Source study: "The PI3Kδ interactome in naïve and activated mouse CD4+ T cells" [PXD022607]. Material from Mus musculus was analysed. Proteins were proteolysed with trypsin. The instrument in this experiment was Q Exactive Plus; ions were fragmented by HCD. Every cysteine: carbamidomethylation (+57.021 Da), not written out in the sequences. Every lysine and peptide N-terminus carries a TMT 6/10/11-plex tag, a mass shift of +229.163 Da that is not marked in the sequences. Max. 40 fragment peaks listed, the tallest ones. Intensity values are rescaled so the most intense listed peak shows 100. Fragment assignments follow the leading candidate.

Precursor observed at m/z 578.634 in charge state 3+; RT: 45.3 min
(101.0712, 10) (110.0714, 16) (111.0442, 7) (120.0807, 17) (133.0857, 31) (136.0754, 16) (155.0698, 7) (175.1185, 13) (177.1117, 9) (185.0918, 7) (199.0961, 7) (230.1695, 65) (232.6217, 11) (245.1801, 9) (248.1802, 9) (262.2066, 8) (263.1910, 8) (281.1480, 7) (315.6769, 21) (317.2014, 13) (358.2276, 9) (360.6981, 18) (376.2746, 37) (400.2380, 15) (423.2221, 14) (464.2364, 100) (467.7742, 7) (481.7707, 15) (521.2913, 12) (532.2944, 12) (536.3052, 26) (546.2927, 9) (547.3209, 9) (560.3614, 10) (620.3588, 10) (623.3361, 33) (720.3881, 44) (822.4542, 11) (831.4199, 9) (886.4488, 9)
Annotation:
m/z 376.27: y(1) +K
m/z 536.31: y(2) +C
m/z 623.34: y(3) +S
m/z 720.39: y(4) +P
m/z 360.70: y(4) 2+
m/z 317.20: b(1) +S
m/z 464.24: b(2) +M[Oxidation]
m/z 886.45: b(6)
m/z 831.42: y(5)-NH3
m/z 400.24: b(2)-CH4SO
m/z 822.45: b(6)-CH4SO
m/z 185.09: internal PS
m/z 423.22: internal PPLD
m/z 101.07: imm Q
m/z 230.17: tag ion
Rank 1: SM[Oxidation]PPLDQPSCK (99%)
Modified residues: oxidation on M2
Backbone bonds with an ion: 7 of 10
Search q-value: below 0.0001
Source protein: Endophilin-A2 (Sh3gl1, Q62419)
Species: Mus musculus